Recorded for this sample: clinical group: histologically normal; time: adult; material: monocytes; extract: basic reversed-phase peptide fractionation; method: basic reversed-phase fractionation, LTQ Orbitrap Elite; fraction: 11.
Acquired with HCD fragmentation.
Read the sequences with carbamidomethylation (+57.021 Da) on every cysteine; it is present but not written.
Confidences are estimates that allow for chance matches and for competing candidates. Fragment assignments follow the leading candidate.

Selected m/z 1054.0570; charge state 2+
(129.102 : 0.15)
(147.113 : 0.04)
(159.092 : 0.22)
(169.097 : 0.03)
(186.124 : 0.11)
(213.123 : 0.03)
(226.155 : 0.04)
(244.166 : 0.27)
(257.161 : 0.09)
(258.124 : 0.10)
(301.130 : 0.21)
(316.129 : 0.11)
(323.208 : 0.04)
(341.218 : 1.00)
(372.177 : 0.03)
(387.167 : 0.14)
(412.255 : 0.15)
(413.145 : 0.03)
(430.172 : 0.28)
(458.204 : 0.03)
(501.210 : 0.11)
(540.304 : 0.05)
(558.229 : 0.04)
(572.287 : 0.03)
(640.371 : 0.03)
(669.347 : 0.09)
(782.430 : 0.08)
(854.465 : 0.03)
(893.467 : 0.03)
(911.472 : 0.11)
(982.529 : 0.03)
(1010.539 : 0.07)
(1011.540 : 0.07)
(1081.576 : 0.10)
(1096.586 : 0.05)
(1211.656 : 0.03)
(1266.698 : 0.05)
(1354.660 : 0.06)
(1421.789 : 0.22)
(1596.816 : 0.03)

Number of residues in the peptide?
19 residues in total.

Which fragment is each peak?
y1-H2O (129.102); y1 (147.113); immonium W (159.092); int. AP (169.097); int. GK (186.124); y2-H2O (226.155); y2 (244.166); int. AGK (257.161); b2 (301.130); int. WE (316.129); y3-H2O (323.208); y3 (341.218); int. IEE (372.177); int. WEA (387.167); y4 (412.255); b3 (430.172); b4 (501.210); int. PLSIE (540.304); b5 (558.229); y6 (640.371); int. PLSIEE (669.347); y9 (1011.540); b10 (1096.586); y11 (1211.656); b12 (1354.660); y13 (1421.789)

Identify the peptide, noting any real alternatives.
(carb)-AWEAGKPLSIEEIEVAPPK - 99%

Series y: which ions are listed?
y1, y2, y3, y4, y6, y9, y11 and y13.

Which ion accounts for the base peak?
m/z 341.218 is identified as y3, representing the last 3 residues (PPK), charge 1+.

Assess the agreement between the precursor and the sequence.
That is an error of -0.1 ppm, since the calculated m/z is 1054.0571.